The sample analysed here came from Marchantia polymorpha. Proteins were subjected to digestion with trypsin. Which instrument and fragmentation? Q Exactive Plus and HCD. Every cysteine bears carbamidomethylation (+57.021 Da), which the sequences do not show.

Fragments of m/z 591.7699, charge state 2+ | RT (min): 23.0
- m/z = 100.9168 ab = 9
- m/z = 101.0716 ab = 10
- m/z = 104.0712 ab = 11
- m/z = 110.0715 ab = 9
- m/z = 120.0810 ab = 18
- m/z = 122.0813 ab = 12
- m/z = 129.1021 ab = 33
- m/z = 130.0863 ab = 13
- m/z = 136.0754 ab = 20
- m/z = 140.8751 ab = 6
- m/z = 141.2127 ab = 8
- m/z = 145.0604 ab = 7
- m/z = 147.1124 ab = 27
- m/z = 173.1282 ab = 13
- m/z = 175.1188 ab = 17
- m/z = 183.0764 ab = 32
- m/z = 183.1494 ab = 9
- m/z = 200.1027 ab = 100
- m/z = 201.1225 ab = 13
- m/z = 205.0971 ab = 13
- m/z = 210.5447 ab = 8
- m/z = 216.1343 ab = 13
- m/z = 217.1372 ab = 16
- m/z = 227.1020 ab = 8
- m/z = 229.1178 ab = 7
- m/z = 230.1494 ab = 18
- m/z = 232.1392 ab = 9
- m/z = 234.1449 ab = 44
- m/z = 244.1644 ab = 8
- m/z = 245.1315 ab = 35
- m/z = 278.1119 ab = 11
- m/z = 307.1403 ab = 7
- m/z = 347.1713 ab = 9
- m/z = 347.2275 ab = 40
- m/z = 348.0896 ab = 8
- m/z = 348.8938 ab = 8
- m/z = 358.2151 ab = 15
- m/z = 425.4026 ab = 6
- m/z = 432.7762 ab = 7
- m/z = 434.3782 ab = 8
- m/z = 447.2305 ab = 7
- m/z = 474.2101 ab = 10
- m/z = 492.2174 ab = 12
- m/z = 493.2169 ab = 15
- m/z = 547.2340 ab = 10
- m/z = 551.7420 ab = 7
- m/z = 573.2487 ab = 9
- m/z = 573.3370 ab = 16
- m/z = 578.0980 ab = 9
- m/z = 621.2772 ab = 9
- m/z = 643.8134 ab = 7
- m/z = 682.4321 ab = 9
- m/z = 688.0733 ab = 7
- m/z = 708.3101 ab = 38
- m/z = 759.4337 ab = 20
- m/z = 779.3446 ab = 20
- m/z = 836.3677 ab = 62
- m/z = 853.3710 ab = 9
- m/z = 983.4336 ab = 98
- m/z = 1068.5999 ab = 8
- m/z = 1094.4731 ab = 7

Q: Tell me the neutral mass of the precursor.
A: The calculation (m/z − 1.00728) × 2 returns 1181.525 Da.

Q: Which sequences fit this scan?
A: AQFGASQTCGR (prob. 99%)

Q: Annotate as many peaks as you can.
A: y1 +R = 175.1188; y2 +G = 232.1392; y4 +TC = 493.2169; y5 +Q = 621.2772; y6 +S = 708.3101; y7 +A = 779.3446; y8 +G = 836.3677; y9 +F = 983.4336; y9²⁺ = 492.2174; b2 +AQ = 200.1027; b3 +F = 347.1713; y10-NH3 = 1094.4731; b2-NH3 = 183.0764; int FG = 205.0971; imm(Q) = 101.0716; imm(F) = 120.0810

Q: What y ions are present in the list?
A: y1, y2, y4, y5, y6, y7, y8 and y9.